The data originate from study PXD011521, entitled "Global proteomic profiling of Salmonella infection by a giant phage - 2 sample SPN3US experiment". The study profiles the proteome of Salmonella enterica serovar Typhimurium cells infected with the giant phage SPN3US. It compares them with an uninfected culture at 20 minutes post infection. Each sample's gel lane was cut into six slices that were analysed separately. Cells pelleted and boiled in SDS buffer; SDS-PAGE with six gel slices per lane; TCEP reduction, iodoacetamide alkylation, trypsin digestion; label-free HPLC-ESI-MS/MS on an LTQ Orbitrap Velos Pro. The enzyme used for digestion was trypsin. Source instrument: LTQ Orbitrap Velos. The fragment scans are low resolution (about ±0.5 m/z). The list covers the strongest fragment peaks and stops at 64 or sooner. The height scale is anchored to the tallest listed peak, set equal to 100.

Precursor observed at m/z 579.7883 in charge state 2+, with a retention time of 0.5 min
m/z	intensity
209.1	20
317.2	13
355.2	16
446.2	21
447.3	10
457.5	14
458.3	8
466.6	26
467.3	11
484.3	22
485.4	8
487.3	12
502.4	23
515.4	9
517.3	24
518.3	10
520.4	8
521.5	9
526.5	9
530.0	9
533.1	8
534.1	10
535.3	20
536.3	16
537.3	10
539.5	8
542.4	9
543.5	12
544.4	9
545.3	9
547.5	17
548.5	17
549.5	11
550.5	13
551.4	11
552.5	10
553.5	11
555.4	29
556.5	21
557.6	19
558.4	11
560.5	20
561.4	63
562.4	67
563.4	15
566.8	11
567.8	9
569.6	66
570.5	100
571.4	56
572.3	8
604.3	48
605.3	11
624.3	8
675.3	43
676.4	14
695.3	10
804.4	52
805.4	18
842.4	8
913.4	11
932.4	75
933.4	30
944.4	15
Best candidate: [Acetyl]-LAQEASAEAAR
Confidence: fair
Neutral mass: 1157.562 Da
Annotated peaks:
| m/z | ion |
|---|---|
| 209.1 | b2-H2O |
| 317.2 | y3 |
| 355.2 | b3 |
| 446.2 | y4 |
| 484.3 | b4 |
| 485.4 | b4 M+1 |
| 502.4 | y10++ |
| 517.3 | y5 |
| 518.3 | y5 M+1 |
| 555.4 | b5 |
| 570.5 | p-H2O++ |
| 604.3 | y6 |
| 605.3 | y6 M+1 |
| 624.3 | b6-H2O |
| 675.3 | y7 |
| 676.4 | y7 M+1 |
| 695.3 | b7-H2O |
| 804.4 | y8 |
| 805.4 | y8 M+1 |
| 842.4 | b8 |
| 913.4 | b9 |
| 932.4 | y9 |
| 933.4 | y9 M+1 |